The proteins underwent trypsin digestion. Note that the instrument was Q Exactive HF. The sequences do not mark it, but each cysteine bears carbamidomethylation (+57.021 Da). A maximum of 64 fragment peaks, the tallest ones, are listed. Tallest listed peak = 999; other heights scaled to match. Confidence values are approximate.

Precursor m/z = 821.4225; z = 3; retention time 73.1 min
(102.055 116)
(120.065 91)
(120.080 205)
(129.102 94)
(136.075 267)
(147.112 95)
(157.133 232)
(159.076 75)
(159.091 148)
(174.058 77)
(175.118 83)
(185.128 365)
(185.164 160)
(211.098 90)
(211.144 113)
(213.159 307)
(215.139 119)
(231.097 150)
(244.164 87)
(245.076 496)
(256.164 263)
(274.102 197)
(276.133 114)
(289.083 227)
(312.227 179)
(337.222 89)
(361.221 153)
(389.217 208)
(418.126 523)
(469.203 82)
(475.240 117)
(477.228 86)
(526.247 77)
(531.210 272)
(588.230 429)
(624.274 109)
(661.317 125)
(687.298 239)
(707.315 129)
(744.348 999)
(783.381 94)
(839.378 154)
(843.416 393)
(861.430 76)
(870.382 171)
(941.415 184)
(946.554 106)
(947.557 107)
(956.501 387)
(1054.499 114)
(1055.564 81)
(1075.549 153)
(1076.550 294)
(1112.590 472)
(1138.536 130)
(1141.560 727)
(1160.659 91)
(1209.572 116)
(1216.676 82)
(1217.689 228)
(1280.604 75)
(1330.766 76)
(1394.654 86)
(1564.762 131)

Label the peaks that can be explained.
{"175.118": "y1", "475.240": "y3", "661.317": "y4", "861.430": "y6", "1138.536": "y8", "1209.572": "y9", "1280.604": "y10", "1394.654": "y11", "1564.762": "y13", "185.128": "b2", "256.164": "b3", "843.416": "y6-H2O", "157.133": "a2", "102.055": "E immonium", "136.075": "Y immonium", "159.091": "W immonium"}

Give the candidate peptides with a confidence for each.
{"ALALTEDAIGLNAANYTVWHYR": "99%"}

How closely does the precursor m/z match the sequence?
The mass error is +2.7 ppm, as the calculated m/z is 821.4203.